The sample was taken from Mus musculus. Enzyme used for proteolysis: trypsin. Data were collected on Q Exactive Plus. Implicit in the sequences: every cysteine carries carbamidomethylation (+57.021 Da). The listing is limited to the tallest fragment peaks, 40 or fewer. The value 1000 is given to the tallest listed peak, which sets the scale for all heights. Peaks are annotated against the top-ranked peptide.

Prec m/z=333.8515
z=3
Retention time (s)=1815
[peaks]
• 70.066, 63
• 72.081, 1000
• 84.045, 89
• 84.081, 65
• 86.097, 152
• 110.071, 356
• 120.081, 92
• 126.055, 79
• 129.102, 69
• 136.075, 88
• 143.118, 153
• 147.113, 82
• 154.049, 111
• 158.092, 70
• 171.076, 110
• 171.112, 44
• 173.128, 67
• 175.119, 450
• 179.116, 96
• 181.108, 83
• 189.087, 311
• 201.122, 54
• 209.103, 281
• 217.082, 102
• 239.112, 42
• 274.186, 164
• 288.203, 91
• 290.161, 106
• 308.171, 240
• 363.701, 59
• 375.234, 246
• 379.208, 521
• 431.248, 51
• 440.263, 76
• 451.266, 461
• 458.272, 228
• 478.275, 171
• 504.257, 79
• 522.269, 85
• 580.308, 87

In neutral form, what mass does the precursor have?
998.533 Da [(m/z − 1.00728) × 3].

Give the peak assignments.
175.119: y1 +R
274.186: y2 +V
375.234: y3 +T
522.269: y4 +M[+15.9949]
209.103: b2 +HA
308.171: b3 +V
379.208: b4 +A
478.275: b5 +V
158.092: y1-NH3
179.116: y3-H2O²⁺
458.272: y4-CH4SO
504.257: y4-H2O
290.161: b3-H2O
181.108: a2
143.118: internal-AV-CO
171.112: internal-AV
173.128: internal-TV-CO
201.122: internal-TV
72.081: V immonium
110.071: H immonium

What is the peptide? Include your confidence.
1) HAVAVM[+15.9949]TVR | almost certain, 99%